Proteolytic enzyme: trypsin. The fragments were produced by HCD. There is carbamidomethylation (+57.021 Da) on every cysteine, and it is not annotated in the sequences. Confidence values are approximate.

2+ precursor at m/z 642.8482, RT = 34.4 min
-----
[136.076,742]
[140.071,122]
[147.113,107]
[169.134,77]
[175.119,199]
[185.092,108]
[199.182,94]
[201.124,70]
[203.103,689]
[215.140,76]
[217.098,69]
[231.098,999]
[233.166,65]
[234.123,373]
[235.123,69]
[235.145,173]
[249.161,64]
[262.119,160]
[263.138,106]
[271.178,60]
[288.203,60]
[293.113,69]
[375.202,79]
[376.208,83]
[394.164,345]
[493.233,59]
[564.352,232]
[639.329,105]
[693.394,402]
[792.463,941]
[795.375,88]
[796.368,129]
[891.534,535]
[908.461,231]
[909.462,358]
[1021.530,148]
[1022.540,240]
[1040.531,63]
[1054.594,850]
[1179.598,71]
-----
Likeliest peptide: TEYVVEYIIR (99%)
PTMs: none; Chemical formula: C60H93N13O18; Theoretical neutral mass: 1283.6762 Da; Cleavages seen: 7 of 9
Explained peaks: [(136.076, "imm Y"), (175.119, "y1"), (203.103, "a2"), (231.098, "b2"), (235.145, "int. YV-CO"), (263.138, "int. YV"), (271.178, "y2-NH3"), (288.203, "y2"), (293.113, "int. EY"), (394.164, "b3"), (493.233, "b4"), (564.352, "y4"), (693.394, "y5"), (792.463, "y6"), (891.534, "y7"), (1054.594, "y8")]